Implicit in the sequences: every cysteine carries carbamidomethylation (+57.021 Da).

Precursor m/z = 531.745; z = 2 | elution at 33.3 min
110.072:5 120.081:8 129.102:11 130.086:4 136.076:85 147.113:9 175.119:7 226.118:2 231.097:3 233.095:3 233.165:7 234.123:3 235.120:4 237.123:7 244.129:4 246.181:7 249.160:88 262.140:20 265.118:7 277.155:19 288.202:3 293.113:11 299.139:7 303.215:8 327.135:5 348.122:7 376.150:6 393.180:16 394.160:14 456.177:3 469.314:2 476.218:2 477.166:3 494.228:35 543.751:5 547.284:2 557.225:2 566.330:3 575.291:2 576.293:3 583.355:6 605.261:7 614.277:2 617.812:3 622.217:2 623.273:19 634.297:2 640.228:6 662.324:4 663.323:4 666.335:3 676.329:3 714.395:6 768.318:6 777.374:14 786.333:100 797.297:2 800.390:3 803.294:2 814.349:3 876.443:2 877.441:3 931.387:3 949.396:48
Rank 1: IYYETMDK
Match confidence: firm, 99%
Also possible: none in contention
Modifications: none | Calculated mass: 1061.4739 Da | Intensity explained: 79% | Backbone bonds with an ion: 7 of 7 | Source protein: NTF2-related export protein 2 (NXT2, Q9NPJ8) | Location: 24-31 | Protein's organism: Homo sapiens | Measured neutral mass: 1061.475 Da
Peak labels: 129.102 = y1-H2O; 130.086 = y1-NH3; 136.076 = immonium Y; 147.113 = y1; 231.097 = ET internal; 233.095 = TM internal; 244.129 = y2-H2O; 249.160 = a2; 262.140 = y2; 265.118 = YE-CO internal; 277.155 = b2; 293.113 = YE internal; 299.139 = YY-CO internal; 327.135 = YY internal; 348.122 = TMD internal; 376.150 = y3-NH3; 393.180 = y3; 394.160 = YET internal; 456.177 = YYE internal; 476.218 = y4-H2O; 477.166 = ETMD internal; 494.228 = y4; 557.225 = YYET internal; 605.261 = y5-H2O; 623.273 = y5; 768.318 = y6-H2O; 786.333 = y6; 931.387 = y7-H2O; 949.396 = y7

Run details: Derived from Homo sapiens. The method of fragmentation was HCD.